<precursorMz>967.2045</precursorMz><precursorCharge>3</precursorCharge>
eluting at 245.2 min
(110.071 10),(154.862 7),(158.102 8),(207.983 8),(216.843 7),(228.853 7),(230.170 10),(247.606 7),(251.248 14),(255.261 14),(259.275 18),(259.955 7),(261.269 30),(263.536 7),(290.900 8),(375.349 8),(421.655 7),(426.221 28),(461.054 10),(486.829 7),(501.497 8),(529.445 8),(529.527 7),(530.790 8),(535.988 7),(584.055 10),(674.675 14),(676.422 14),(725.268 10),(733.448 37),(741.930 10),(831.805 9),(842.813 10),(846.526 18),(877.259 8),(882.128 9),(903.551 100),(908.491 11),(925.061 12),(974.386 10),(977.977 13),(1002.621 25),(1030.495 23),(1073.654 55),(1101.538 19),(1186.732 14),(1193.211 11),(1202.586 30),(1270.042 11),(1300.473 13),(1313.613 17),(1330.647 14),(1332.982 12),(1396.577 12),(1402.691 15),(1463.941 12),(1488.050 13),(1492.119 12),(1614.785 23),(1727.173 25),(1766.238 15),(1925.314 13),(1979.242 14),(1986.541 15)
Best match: (+229.16)-IGYLGLGVALVGGVAQTALYNVDGGHR, 0.99
Mods: a TMT 6/10/11-plex tag on the N-terminus
Elemental formula: C128[13C]4H212N35[15N]O37
Calculated monoisotopic mass: 2898.5919 Da
Precursor error: -0.1 ppm
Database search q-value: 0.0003
Source protein: Prohibitin (MGAL_10B041228, A0A8B6G5S6)
Location: 7-33
Protein's organism: Mytilus galloprovincialis
Order not shown by the fragments: I1-L4, G12-A15, L19-D23, G24-R27
Ion assignments: 426.22 -> y4 | 1030.50 -> y9 | 1101.54 -> y10 | 1202.59 -> y11 | 1330.65 -> y12 | 1614.79 -> y16 | 676.42 -> b4 | 733.45 -> b5 | 846.53 -> b6 | 903.55 -> b7 | 1002.62 -> b8 | 1073.65 -> b9 | 1186.73 -> b10 | 1313.61 -> y12-17 | 110.07 -> imm. H | 230.17 -> tag ion

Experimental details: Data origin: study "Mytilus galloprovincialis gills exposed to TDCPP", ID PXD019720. Derived from Mytilus galloprovincialis. Experimental condition: run type: fraction series; material: gills; mixed conditions: control, solvent control (acetone) and TDCPP 10 µg/L at 7 and 28 days; extract: high pH reversed-phase peptide fraction; fraction: fraction 8. Digest: trypsin. What were the spectra measured on? LTQ Orbitrap Elite.